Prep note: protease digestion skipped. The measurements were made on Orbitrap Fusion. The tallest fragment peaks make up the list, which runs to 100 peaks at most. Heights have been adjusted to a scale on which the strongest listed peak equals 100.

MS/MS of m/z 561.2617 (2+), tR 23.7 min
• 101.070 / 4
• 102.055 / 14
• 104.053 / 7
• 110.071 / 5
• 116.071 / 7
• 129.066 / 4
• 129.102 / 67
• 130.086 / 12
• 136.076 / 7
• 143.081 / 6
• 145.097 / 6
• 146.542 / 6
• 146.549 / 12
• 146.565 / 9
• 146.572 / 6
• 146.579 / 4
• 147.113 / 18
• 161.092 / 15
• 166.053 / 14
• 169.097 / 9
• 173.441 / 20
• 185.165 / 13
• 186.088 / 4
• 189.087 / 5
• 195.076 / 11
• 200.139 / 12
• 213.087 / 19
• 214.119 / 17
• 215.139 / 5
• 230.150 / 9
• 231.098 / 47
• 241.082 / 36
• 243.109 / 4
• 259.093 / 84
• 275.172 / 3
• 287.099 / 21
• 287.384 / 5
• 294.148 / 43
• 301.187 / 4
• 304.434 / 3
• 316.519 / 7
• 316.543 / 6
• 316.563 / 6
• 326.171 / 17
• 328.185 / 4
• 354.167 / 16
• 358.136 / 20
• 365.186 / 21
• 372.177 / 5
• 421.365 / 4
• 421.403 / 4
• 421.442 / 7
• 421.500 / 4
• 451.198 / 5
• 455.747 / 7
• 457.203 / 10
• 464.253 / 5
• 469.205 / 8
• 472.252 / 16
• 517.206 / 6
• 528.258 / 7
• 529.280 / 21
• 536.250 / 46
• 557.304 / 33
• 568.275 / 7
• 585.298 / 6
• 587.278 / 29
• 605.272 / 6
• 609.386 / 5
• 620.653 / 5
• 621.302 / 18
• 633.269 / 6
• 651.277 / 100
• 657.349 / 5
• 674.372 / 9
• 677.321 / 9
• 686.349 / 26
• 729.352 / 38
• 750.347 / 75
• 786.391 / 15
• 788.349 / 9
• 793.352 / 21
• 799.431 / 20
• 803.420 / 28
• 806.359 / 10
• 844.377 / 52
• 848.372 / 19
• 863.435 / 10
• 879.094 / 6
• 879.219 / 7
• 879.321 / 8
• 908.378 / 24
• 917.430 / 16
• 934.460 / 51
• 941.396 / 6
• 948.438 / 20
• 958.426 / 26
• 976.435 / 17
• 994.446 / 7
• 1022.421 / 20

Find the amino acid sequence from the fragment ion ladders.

The 2+ precursor at m/z 561.2617 corresponds to a neutral mass of 1120.509 Da.

The y ions, taken from the C-terminus, build up from water plus a proton (19.018):
y1 166.053: +147.035 = M(+15.99)
y2 294.148: +128.095 = K
y3 365.186: +71.038 = A
y5 536.250: +171.064 = a gap that could be G + N
y6 651.277: +115.027 = D
y7 750.347: +99.070 = V
y8 863.435: +113.088 = L/I
From: last y ion; to: whole peptide (MH+); difference: 258.08 = a gap consistent with E + E

Stepping through the b ions from the N-terminus, beginning from a proton (1.007):
b2 259.093: +258.086 = a gap consistent with E + E
b3 372.177: +113.084 = L/I

Together the steps give [258.086 Da]LVD[171.064 Da]AKM(ox), with each open stretch written as its mass. L stands for leucine or isoleucine, which have the same mass.

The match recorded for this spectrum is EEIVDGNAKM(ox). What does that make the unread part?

- EE: calculated 258.085, observed 258.086
- GN: calculated 171.064, observed 171.064
Peptide mass: 1120.507 Da (calculated).

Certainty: almost certain, 99%
Assignments: 166.053 = y1 | 294.148 = y2 | 365.186 = y3 | 536.250 = y5 | 651.277 = y6 | 750.347 = y7 | 863.435 = y8 | 259.093 = b2 | 372.177 = b3 | 230.150 = y2-CH4SO | 301.187 = y3-CH4SO | 472.252 = y5-CH4SO | 587.278 = y6-CH4SO | 633.269 = y6-H2O | 686.349 = y7-CH4SO | 799.431 = y8-CH4SO | 241.082 = b2-H2O | 354.167 = b3-H2O | 102.055 = a1 | 231.098 = a2 | 243.109 = internal GNA | 287.099 = internal DGN | 328.185 = internal IVD | 358.136 = internal DGNA | 104.053 = immonium M
Further peaks fit a co-eluting peptide: STMERWGQK/2 at m/z 561.77, with 147.113 = y1 | 189.087 = b2 | 275.172 = y2 | 605.272 = b5 | 674.372 = y5 | 803.420 = y6 | 848.372 = b7 | 934.460 = y7 | 976.435 = b8